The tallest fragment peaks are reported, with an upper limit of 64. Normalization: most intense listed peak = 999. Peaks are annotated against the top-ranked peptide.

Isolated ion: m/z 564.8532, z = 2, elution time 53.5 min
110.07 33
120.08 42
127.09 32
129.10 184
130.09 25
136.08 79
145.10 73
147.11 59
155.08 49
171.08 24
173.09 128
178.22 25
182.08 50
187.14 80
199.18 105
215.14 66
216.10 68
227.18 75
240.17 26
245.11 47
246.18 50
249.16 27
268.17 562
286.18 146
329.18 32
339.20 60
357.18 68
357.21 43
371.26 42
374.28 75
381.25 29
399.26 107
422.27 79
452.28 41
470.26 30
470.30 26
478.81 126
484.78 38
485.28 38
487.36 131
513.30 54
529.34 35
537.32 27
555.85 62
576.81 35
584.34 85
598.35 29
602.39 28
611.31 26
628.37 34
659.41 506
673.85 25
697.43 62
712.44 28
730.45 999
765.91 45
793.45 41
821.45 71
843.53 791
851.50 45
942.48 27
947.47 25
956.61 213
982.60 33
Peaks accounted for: y1 = 147.11; y2 = 246.18; y3 = 374.28; y4 = 487.36; y5 = 602.39; y6 = 659.41; y7 = 730.45; y8 = 843.53; y8++ = 422.27; y9 = 956.61; y9++ = 478.81; y10++ = 529.34; b2 = 173.09; b3 = 286.18; b4 = 399.26; b5 = 470.30; b10 = 982.60; y1-H2O = 129.10; y1-NH3 = 130.09; y7-H2O = 712.44; y7-NH3++ = 357.21; b2-H2O = 155.08; b3-H2O = 268.17; b4-H2O = 381.25; b5-H2O = 452.28; a2 = 145.10; a4 = 371.26; prec-H2O++ = 555.85; TI-CO internal = 187.14; IL-CO internal = 199.18; TI internal = 215.14; IL internal = 227.18; LAGD internal = 357.18
Ranked matches:
1. ATILAGDIKVK (99%)
PTMs: none
Molecular formula: C51H93N13O15
Calculated monoisotopic mass: 1127.6914 Da
Explained intensity: 80%
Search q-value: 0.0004
Protein: Interferon regulatory factor 2-binding protein 1 (IRF2BP1, Q8IU81)
Organism: Homo sapiens
Precursor neutral mass: 1127.692 Da

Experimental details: The biological source of the sample is Homo sapiens. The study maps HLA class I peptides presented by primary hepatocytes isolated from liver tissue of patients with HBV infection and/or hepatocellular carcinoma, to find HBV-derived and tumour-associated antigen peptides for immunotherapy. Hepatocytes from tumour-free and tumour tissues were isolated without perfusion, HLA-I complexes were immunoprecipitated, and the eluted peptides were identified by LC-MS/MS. Digestion: none; peptides measured without protease treatment. Spectra from Orbitrap Fusion Lumos, fragmentation method HCD.